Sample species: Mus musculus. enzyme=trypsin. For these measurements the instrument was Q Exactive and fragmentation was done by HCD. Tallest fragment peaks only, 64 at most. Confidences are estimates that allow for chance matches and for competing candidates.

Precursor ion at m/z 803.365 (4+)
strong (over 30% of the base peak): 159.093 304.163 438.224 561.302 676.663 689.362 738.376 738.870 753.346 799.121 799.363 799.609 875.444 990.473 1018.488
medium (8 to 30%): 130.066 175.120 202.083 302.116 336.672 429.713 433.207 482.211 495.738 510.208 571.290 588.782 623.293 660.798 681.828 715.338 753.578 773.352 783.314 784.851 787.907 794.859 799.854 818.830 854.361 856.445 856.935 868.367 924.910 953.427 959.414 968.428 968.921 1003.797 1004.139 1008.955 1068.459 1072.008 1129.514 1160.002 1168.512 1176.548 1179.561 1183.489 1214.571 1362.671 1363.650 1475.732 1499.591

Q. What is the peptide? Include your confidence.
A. SNGGGHLC(+57.02)AVDDSNDHVLSVWDWQKEER
ID confidence: firm

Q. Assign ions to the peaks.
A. 159.093 immonium W, 175.120 y1, 202.083 b2, 302.116 internal WD, 304.163 y2, 336.672 y5-NH3++, 429.713 y6-NH3++, 433.207 y3, 438.224 y6++, 482.211 a6, 495.738 y7++, 510.208 b6, 561.302 y4, 571.290 y13+++, 588.782 y8++, 623.293 b7, 676.663 y16+++, 681.828 y10++, 689.362 y5, 738.376 y11++, 753.346 y18+++, 787.907 y12++, 799.121 precursor-NH3++++, 818.830 b16++, 854.361 b9, 856.445 y13++, 868.367 b17++, 875.444 y6, 924.910 b18++, 953.427 b10, 959.414 b19-H2O++, 968.428 b19++, 968.921 b19++ isotope, 990.473 y7, 1003.797 y26+++, 1004.139 y26+++ isotope, 1008.955 b20-H2O++, 1068.459 b11, 1072.008 y17++, 1129.514 y18++, 1160.002 b22-NH3++, 1168.512 b22++, 1176.548 y8, 1183.489 b12, 1214.571 y20++, 1475.732 y11, 1499.591 b15

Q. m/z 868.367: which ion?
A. The ion b17++ gives the peak at m/z 868.367; it corresponds to the first 17 residues (SNGGGHLCAVDDSNDHV), charge 2+.

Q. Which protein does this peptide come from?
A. Echinoderm microtubule-associated protein-like 1 (Eml1, Q05BC3), residues 335 to 362.

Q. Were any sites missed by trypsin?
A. Yes, 1; the enzyme did not cut after K25.

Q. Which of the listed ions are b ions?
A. b2, b6, b7, b9, b10, b11, b12, b15, b16, b17, b18, b19 and b22.